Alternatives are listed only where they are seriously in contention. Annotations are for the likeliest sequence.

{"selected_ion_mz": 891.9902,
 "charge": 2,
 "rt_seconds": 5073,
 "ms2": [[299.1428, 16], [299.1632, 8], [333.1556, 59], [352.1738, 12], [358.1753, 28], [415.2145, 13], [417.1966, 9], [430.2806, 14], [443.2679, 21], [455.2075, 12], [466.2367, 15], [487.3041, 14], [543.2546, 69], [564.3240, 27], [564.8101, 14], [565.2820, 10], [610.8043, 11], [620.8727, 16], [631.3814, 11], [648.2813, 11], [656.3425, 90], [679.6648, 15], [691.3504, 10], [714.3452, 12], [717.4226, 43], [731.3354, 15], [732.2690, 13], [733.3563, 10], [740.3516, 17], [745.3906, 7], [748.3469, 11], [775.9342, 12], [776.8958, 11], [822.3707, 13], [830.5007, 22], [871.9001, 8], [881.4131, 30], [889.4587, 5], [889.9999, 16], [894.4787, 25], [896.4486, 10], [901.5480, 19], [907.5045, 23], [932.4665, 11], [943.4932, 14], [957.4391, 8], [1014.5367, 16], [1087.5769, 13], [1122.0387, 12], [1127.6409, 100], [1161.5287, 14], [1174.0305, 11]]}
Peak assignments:
430.2806 → y4
717.4226 → y7
830.5007 → y8
901.5480 → y9
1127.6409 → y11
564.3240 → y11++
620.8727 → y12++
358.1753 → b3
543.2546 → b5
656.3425 → b6
333.1556 → internal FGQ
Assignment: (-17.03)-QVFGQLPEALSSLALAR
Estimated confidence: fairly high, 90%
Modifications: cyclisation to pyroglutamate on the N-terminus
Elemental formula: C81H131N21O24
Bond coverage: 7 of 16
Measured neutral mass: 1781.966 Da
Residues the ladder does not order: Q1-F3, G4-Q5, P7-E8, S11-L13, A14-R17

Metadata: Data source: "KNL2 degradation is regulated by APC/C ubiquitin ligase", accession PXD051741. The biological material was derived from Arabidopsis thaliana. Sample details: extract: IgG bead affinity purification, in-gel tryptic digest. Proteins were subjected to digestion with trypsin. The peptides were measured on maXis.